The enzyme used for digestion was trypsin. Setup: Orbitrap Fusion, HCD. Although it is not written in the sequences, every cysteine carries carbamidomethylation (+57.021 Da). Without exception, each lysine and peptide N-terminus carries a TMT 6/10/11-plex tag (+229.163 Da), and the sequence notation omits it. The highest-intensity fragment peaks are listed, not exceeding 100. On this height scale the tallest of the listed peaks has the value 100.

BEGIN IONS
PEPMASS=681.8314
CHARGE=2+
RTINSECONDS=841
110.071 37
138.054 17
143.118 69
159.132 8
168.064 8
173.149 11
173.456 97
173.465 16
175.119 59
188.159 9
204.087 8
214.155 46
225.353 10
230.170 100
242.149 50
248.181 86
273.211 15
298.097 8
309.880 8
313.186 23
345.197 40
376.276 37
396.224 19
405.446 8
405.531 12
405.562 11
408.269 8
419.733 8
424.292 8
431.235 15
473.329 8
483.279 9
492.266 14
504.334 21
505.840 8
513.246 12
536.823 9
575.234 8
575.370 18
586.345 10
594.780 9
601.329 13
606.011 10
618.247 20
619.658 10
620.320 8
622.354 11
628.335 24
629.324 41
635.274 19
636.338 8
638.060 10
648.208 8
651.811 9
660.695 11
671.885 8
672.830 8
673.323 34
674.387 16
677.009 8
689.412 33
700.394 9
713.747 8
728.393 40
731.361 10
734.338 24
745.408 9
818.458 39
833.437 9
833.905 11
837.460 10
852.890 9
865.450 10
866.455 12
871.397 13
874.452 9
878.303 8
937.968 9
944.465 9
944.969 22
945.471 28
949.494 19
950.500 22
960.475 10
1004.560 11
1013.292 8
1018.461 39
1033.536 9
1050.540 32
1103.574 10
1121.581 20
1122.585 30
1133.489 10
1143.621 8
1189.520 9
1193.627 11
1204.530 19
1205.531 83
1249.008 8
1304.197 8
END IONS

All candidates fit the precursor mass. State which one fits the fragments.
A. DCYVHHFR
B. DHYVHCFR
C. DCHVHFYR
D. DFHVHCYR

Candidate D: DFHVHCYR. Counting the matched b and y ions gives 4 for A, 4 for B, 5 for C and 12 for D.

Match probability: 0.99
Labelled peaks:
175.119	y1
635.274	y4
734.338	y5
871.397	y6
1018.461	y7
345.197	b1
492.266	b2
629.324	b3
728.393	b4
865.450	b5
513.246	b6^2+
594.780	b7^2+
618.247	y4-17
601.329	a3
700.394	a4
837.460	a5
672.830	precursor-18^2+
673.323	precursor-17^2+
110.071	imm. H
230.170	intact tag